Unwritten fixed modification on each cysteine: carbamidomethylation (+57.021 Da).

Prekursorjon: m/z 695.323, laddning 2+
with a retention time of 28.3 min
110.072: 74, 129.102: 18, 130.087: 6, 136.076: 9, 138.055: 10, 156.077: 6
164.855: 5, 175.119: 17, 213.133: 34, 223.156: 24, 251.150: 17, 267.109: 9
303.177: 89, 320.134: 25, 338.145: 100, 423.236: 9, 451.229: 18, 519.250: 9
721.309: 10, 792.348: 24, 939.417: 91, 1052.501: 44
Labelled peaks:
| m/z | ion |
|---|---|
| 338.145 | b3 |
| 939.417 | y8 |
| 303.177 | y2 |
| 110.072 | imm(H) |
| 1052.501 | y9 |
| 320.134 | b3-H2O |
| 223.156 | internal-HI-CO |
| 792.348 | y7 |
| 451.229 | b4 |
| 175.119 | y1 |
| 251.150 | internal-HI |
| 721.309 | y6 |
| 423.236 | a4 |
| 267.109 | internal-EH |
| 519.250 | y4 |
Proposed peptides: {"AEHIFASDTDQR": 0.99}
Modified residues: none
Theoretical neutral mass: 1388.6321 Da
Backbone bonds with an ion: 7 of 11
Protein's organism: Dreissena polymorpha

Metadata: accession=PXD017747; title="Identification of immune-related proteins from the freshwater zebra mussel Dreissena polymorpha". Sampled organism(s): Dreissena polymorpha. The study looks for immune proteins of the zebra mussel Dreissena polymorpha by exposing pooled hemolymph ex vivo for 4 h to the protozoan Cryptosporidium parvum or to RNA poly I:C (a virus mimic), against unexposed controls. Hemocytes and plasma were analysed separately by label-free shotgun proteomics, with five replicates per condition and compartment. The proteins were cleaved with trypsin. Instrument of acquisition: Q Exactive HF.